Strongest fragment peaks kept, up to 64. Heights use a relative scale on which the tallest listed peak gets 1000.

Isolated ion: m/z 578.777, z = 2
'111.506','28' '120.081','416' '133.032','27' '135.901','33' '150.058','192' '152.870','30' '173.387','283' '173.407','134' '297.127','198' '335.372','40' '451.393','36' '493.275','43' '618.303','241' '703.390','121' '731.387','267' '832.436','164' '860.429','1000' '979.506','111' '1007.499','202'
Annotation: 120.08 [F immonium] | 150.06 [y1] | 297.13 [y2] | 618.30 [b6] | 703.39 [a7] | 731.39 [b7] | 832.44 [a8] | 860.43 [b8] | 979.51 [a9] | 1007.50 [b9]
Rank 1: RFEGGAIEFM (very likely, 85%)
Molecular formula: C52H77N13O15S
Explained intensity: 82%
From protein: Uncharacterized protein (FEAC_28590, A0A0D8FT40)
Position in protein: 136-145
Organism: Ferrimicrobium acidiphilum
Neutral mass: 1155.539 Da
Specificity: one end was not made by the enzyme
Order not fixed by the main ion series: R1-A6

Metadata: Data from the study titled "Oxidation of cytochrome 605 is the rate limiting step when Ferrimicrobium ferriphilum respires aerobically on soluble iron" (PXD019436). The sample originates from Ferrimicrobium acidiphilum DSM 19497. Sample conditions: run type: fraction series; strain: DSM 19497; material: cells; fraction: basic reverse phase fraction 08. Protein digestion was performed with trypsin. Spectra were recorded on Orbitrap Fusion using HCD fragmentation.